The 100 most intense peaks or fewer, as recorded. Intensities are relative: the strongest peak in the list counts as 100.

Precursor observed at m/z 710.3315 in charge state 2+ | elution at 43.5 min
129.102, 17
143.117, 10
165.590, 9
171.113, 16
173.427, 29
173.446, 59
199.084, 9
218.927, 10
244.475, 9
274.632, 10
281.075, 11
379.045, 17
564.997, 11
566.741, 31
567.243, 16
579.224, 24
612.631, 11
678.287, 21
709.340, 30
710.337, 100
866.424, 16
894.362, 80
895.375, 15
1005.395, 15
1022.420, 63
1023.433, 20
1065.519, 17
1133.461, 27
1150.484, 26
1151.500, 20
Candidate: VAVQQSEVC(+57.02)EDR
Match confidence: 99%
Lower-ranked matches: none
Modifications: carbamidomethylation on C9 | Monoisotopic mass: 1418.6460 Da | Share of listed intensity explained: 44% | Bonds covered: 6 of 11 | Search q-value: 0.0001 | Residues the ladder does not order: V1-A2, S6-E7, C9-R12
Labelled peaks:
- y4, 579.224
- y5, 678.287
- y7, 894.362
- y8, 1022.420
- y9, 1150.484
- b2, 171.113
- y8-NH3, 1005.395
- y9-NH3, 1133.461
- y9-H2O++, 566.741
- a2, 143.117
- y9-H2O++ iso1, 567.243

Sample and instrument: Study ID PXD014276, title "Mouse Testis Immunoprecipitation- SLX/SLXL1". The sample analysed here came from Mus musculus. Immunoprecipitation of SLX/SLXL1 from mouse testis lysate followed by mass spectrometry. Testes from wild type, Slx knockout, Slxl1 knockout and double knockout males were compared to identify interacting proteins. Conditions of this sample: material: testis lysate; treatment: SLX/SLXL1 antibody immunoprecipitation. Proteolysis: trypsin. Note that fragmentation was by HCD.